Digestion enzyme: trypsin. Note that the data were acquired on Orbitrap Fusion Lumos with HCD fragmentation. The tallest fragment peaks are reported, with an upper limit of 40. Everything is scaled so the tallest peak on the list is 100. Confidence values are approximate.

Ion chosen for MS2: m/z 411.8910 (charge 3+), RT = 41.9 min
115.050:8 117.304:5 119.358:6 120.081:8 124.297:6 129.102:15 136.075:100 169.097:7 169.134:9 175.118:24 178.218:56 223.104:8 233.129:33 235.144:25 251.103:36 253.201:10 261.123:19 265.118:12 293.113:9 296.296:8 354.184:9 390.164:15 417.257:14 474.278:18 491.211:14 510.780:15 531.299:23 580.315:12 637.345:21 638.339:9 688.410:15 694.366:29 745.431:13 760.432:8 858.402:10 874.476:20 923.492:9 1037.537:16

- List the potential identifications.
  VPYETLNK(gg)R [firm]

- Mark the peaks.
  136.075 (imm. Y), 169.134 (a2), 175.118 (y1), 390.164 (PYE internal), 417.257 (y2), 491.211 (PYET internal), 531.299 (y3), 745.431 (y5), 874.476 (y6), 1037.537 (y7)